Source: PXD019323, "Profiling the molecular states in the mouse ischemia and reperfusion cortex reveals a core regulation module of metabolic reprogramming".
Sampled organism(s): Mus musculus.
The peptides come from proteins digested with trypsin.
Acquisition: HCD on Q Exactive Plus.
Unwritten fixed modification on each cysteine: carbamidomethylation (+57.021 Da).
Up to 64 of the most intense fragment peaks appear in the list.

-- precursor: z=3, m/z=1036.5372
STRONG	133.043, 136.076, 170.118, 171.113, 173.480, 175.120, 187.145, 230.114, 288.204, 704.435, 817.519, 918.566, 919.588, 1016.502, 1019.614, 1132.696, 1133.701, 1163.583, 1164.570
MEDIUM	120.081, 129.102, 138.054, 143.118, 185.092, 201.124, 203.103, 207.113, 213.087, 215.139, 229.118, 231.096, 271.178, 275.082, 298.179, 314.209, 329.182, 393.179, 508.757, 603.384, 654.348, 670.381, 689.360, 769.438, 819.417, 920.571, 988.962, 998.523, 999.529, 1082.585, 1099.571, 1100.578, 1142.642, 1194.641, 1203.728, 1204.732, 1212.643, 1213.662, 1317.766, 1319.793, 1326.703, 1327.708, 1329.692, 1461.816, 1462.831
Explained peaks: 175.120 = y1, 288.204 = y2, 603.384 = y5, 704.435 = y6, 817.519 = y7, 918.566 = y8, 1019.614 = y9, 1132.696 = y10, 1203.728 = y11, 1317.766 = y12, 1461.816 = y14, 171.113 = b2, 998.523 = b8, 1099.571 = b9, 1212.643 = b10, 1326.703 = b11, 271.178 = y2-NH3, 1194.641 = b10-H2O, 143.118 = a2, 329.182 = internal TLN, 120.081 = immonium F, 133.043 = immonium C(cam), 999.529 = b8 13C, 1100.578 = b9 13C, 1133.701 = y10 13C, 1204.732 = y11 13C, 1327.708 = b11 13C, 1462.831 = y14 13C
Proposed peptide: AVVK[hydroxyisobutyryl]TFHETLNCCGSNALTTLTTTILR - 90%
Formula: C133H223N37O44S2 | Precursor mass error: +3.4 ppm | Bonds covered: 16 of 26 | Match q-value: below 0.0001 | Organism: Mus musculus | Neutral mass: 3106.590 Da